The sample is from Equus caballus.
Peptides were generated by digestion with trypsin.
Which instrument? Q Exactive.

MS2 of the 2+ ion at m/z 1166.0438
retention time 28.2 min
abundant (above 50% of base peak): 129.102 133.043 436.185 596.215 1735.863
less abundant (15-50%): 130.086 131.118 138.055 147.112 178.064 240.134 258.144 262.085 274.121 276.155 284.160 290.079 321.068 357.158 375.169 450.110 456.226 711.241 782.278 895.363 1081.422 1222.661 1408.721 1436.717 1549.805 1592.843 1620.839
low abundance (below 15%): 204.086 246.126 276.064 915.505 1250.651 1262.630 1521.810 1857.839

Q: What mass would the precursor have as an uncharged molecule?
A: 2330.073 Da, found by subtracting 1.00728 from the m/z and multiplying the difference by 2.

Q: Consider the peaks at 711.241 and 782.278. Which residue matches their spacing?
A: Delta = 71.037; match: alanine (A) (residue mass 71.037).

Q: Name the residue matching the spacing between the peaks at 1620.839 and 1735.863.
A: The gap equals 115.024 and corresponds to aspartate (D), which has a residue mass of 115.027.

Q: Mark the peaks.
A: y(1)-H2O at 129.102; y(1)-NH3 at 130.086; imm(C(cam)) at 133.043; y(1) at 147.112; a(2) at 246.126; y(2)-H2O at 258.144; internal C[Carbamidomethyl]T at 262.085; b(2) at 274.121; internal DC[Carbamidomethyl] at 276.064; y(2) at 276.155; internal C[Carbamidomethyl]E at 290.079; internal C[Carbamidomethyl]C[Carbamidomethyl] at 321.068; b(3)-H2O at 357.158; b(3) at 375.169; y(3) at 436.185; internal C[Carbamidomethyl]C[Carbamidomethyl]E at 450.110; b(4)-H2O at 456.226; y(4) at 596.215; y(5) at 711.241; y(6) at 782.278; y(7) at 895.363; b(8) at 915.505; y(9) at 1081.422; a(11) at 1222.661; b(11) at 1250.651; a(13) at 1408.721; b(13) at 1436.717; a(14) at 1521.810; b(14) at 1549.805; a(15) at 1592.843; b(15) at 1620.839; b(16) at 1735.863; y(16) at 1857.839

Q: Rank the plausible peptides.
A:
  LC[Carbamidomethyl]TVATLRATYGELADC[Carbamidomethyl]C[Carbamidomethyl]EK (99%)

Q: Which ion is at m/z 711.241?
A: The ion at m/z 711.241 is y(5), corresponding to the last 5 residues (DCCEK), charge 1+.

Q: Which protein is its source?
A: Albumin (ALB, P35747), residues 98 to 117.

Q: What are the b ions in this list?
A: b2, b3, b8, b11, b13, b14, b15 and b16.